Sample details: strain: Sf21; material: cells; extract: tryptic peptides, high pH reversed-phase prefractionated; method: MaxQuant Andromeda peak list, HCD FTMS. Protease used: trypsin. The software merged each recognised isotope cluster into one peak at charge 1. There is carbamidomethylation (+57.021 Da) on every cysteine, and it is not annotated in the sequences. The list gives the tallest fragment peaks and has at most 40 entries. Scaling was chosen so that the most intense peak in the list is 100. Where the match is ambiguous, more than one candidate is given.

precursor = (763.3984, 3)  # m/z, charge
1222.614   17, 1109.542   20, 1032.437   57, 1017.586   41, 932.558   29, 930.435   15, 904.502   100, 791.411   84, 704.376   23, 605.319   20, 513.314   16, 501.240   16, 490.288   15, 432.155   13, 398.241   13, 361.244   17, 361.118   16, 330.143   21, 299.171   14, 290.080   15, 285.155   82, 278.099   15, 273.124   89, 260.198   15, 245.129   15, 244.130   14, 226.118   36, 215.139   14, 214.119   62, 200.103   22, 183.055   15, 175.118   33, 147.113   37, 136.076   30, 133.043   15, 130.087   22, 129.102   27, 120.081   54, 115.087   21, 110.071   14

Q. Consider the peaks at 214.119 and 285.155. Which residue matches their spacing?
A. gap=71.036; residue=alanine (A); residue mass=71.037

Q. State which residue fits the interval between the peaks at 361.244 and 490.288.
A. The spacing comes out at 129.044. That corresponds to glutamate (E), residue mass 129.043.

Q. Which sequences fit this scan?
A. VNAITAACEAAAQILSVDETIK
Match probability: 0.99
Competing matches: -

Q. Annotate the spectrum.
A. 129.102: y1-H2O+, 130.087: y1-NH3+, 133.043: imm(C(cam)), 147.113: y1+, 200.103: int. AQ, 214.119: b2+, 215.139: int. IT, 226.118: int. TAA-H2O, 244.130: int. TAA, 260.198: y2+, 285.155: b3+, 290.080: int. CE, 299.171: int. NAI, 361.118: int. ACE, 361.244: y3+, 398.241: b4+, 432.155: int. AACE, 490.288: y4+, 605.319: y5+, 704.376: y6+, 791.411: y7+, 904.502: y8+, 930.435: b9+, 1017.586: y9+

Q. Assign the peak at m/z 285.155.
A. m/z 285.155 represents b3+, namely the first 3 residues (VNA), charge 1+.

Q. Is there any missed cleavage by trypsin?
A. The peptide contains none.

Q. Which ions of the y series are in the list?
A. y1, y2, y3, y4, y5, y6, y7, y8 and y9.

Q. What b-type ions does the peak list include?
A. b2, b3, b4 and b9.